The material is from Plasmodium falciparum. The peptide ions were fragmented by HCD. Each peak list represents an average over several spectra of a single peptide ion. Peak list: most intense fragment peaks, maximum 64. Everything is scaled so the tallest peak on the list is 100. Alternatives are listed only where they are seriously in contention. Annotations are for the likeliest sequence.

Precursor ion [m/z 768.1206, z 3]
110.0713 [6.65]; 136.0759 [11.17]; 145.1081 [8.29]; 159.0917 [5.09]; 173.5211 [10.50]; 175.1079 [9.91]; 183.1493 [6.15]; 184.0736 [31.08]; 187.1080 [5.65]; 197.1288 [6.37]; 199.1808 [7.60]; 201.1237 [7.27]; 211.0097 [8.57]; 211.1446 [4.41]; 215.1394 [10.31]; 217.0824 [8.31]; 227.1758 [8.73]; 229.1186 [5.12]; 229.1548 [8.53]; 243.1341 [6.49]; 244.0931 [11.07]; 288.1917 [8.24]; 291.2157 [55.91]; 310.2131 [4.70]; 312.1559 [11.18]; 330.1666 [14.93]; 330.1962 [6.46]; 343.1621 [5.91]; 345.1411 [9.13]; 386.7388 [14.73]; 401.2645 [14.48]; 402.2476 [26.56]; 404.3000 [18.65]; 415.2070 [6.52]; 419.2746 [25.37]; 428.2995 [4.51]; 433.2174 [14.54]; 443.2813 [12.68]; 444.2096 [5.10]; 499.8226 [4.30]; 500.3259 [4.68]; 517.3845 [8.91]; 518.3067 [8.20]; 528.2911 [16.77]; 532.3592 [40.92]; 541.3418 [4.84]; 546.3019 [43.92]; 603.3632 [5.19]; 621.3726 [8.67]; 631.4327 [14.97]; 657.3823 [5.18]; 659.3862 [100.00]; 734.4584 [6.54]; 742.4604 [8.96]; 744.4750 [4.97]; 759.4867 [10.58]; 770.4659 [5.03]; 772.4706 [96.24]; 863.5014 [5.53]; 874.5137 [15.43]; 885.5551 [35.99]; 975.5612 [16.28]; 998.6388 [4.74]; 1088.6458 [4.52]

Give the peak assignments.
{"y1": 291.22, "y2": 419.27, "y3": 532.36, "y4": 631.43, "y5": 759.49, "y6": 874.51, "y7": 975.56, "y8": 1088.65, "b3": 433.22, "b4": 546.30, "b5": 659.39, "b6": 772.47, "b7": 885.56, "b8": 998.64, "y2-H2O": 401.26, "y2-NH3": 402.25, "y5-NH3": 742.46, "b3-H2O": 415.21, "b4-H2O": 528.29, "a4": 518.31, "a6": 744.48, "int. LT-H2O": 197.13, "int. IL-CO": 199.18, "int. SI": 201.12, "int. LT": 215.14, "int. TD": 217.08, "int. IL": 227.18, "int. DL": 229.12, "int. DQ": 244.09, "int. LTD-H2O": 312.16, "int. LTD": 330.17, "int. DQV": 343.16, "int. TDQ": 345.14, "int. TDQV": 444.21, "tag ion": 145.11}

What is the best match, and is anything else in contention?
[+144.1021]-NSSILLILTDLTDQVIQK[+144.1021] - 0.99

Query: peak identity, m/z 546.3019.
m/z 546.3019 is due to b4, that is, the first 4 residues (NSSI), charge 1+.

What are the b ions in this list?
b3, b4, b5, b6, b7 and b8.